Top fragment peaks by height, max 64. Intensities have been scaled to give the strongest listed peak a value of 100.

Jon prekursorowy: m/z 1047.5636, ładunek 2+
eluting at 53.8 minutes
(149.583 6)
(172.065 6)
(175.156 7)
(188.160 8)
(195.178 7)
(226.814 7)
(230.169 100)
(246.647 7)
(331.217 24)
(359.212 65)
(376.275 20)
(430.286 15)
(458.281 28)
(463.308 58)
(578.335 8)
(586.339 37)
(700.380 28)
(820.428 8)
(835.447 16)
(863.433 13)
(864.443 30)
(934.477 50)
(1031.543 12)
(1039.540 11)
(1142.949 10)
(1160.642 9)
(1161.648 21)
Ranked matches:
- (tmt)-EVQNYAILNQNDSK(tmt), 0.99
Modified residues: a TMT 6/10/11-plex tag on the N-terminus and a TMT 6/10/11-plex tag on K14
Elemental formula: C85[13C]8H150N22[15N]2O30
Theoretical neutral mass: 2093.1159 Da
Precursor error: -1.5 ppm
Cleavages seen: 11 of 13
From protein: Elongation factor G, mitochondrial (Gfm1, Q8K0D5)
Position in protein: 323-336
Protein's organism: Mus musculus
Precursor neutral mass: 2093.113 Da
Cleavage: one end was not made by the enzyme
Residues the ladder does not order: Q10-N11
Matched peaks: 376.275 (y1); 463.308 (y2); 578.335 (y3); 820.428 (y5); 359.212 (b1); 458.281 (b2); 586.339 (b3); 700.380 (b4); 863.433 (b5); 934.477 (b6); 1160.642 (b8); 331.217 (a1); 430.286 (a2); 835.447 (a5); 230.169 (whole tag)

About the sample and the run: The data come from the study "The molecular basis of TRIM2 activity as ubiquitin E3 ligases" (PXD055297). The study covers Homo sapiens and Mus musculus. Sample conditions: method: TMT isobaric labelling, high pH reversed-phase fractionation, nanoLC-MS/MS DDA; fraction: fraction 11. Enzyme: trypsin. Precursors were fragmented using HCD.